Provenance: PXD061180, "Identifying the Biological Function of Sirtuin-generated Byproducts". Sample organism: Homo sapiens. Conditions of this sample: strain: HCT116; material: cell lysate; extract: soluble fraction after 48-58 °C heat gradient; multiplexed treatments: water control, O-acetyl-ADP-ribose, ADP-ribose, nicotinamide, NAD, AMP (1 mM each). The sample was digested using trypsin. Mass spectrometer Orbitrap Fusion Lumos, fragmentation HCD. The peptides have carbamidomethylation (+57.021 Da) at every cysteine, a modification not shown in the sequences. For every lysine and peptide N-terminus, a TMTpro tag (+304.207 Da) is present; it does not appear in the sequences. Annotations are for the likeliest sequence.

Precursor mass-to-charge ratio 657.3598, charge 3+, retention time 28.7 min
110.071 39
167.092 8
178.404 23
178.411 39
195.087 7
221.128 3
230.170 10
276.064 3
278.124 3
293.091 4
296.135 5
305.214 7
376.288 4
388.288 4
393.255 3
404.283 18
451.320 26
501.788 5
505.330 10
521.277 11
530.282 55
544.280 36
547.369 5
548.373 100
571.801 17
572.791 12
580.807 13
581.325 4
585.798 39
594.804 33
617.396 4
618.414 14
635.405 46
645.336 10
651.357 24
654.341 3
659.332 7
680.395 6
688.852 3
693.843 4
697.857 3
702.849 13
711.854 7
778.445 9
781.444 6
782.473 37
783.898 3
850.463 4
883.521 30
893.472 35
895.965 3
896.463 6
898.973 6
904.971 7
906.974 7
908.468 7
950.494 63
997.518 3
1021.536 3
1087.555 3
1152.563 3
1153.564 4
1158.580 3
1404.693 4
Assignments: y1 = 451.320; y2 = 548.373; y3 = 635.405; y4 = 782.473; b8^2+ = 594.804; b10^2+ = 711.854; y3-18 = 617.396; b8-18^2+ = 585.798; b9-18^2+ = 659.332; b10-18 = 1404.693; b10-18^2+ = 702.849; precursor-18^3+ = 651.357; cleaved tag = 305.214
Peptide: PARSEDMPFSPK
Match probability: 0.50
Other candidates: none in contention